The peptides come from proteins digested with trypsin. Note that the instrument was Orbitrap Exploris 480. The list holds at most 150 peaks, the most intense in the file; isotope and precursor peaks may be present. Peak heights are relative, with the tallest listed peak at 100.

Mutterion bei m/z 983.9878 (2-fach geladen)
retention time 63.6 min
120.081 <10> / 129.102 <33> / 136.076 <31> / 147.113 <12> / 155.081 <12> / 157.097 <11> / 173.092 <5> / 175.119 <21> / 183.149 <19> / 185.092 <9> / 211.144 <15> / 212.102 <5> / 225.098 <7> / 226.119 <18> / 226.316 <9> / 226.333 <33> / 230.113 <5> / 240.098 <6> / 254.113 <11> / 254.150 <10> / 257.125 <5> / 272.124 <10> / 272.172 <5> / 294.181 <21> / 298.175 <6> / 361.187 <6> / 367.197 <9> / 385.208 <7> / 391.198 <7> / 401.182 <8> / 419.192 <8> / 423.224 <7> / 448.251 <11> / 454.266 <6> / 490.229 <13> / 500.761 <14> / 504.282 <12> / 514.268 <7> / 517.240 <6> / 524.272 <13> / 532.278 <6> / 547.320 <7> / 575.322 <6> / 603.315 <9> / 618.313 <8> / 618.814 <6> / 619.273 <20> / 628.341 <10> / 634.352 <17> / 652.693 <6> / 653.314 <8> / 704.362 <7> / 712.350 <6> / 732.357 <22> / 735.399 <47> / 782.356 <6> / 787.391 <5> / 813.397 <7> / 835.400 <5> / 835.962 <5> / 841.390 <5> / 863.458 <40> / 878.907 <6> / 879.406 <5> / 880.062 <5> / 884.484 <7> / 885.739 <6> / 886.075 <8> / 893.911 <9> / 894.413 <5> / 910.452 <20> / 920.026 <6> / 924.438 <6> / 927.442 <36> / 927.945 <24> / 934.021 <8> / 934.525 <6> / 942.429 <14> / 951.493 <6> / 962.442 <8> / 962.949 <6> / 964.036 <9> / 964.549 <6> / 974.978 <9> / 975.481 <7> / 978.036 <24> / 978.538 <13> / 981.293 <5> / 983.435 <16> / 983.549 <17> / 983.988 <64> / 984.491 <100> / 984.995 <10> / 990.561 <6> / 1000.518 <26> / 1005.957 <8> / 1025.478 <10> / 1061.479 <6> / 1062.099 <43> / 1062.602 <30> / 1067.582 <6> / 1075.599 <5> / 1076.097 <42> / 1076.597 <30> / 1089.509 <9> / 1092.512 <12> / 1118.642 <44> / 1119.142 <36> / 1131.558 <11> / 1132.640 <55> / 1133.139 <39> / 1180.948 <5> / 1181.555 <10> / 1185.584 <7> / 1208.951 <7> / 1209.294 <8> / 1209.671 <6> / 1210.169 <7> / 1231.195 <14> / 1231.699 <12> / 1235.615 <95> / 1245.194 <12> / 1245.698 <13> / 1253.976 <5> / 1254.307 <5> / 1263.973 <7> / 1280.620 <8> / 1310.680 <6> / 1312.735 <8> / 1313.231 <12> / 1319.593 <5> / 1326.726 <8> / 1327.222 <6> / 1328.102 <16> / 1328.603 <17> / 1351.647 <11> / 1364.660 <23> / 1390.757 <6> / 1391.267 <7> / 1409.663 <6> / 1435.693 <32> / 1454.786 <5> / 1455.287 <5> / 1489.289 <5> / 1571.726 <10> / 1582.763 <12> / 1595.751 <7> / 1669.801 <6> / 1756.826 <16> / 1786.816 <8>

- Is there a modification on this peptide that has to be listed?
  No modifications to list.

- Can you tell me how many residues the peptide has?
  It contains 17 residues.

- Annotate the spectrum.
  - 147.11: y1
- 294.18: y2
- 423.22: y3
- 524.27: y4
- 653.31: y5
- 782.36: y6
- 910.45: y7
- 1025.48: y8
- 1235.62: y10
- 618.31: y10^2+
- 1364.66: y11
- 1435.69: y12
- 1582.76: y13
- 1669.80: y14
- 835.40: y14^2+
- 1756.83: y15
- 927.44: y16^2+
- 211.14: b2
- 298.18: b3
- 385.21: b4
- 532.28: b5
- 603.32: b6
- 732.36: b7
- 129.10: y1-H2O
- 367.20: b4-H2O
- 514.27: b5-H2O
- 183.15: a2
- 504.28: a5
- 575.32: a6
- 704.36: a7
- 974.98: precursor-H2O^2+
- 983.99: precursor^2+
- 254.11: internal-PSS-H2O
- 272.12: internal-PSS
- 419.19: internal-PSSF
- 454.27: internal-PLDK
- 490.23: internal-PSSFA
- 619.27: internal-PSSFAE
- 712.35: internal-PLDKEE
- 120.08: imm. F
- 618.81: y10^2+ iso1
- 927.95: y16^2+ iso1
- 975.48: precursor-H2O^2+ iso1
- 984.49: precursor^2+ iso1
- 985.00: precursor^2+ iso2

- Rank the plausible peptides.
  {"LPSSFAEPLDKEETEFK": 0.99}

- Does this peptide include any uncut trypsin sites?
  1, on the C-terminal side of K11.

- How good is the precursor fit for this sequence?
  By calculation the m/z is 983.9858, which means an error of +2.0 ppm.

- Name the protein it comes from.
  Microtubule-associated protein 2 (Map2, P15146), residues 167 to 183.

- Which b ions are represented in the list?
  b2, b3, b4, b5, b6 and b7.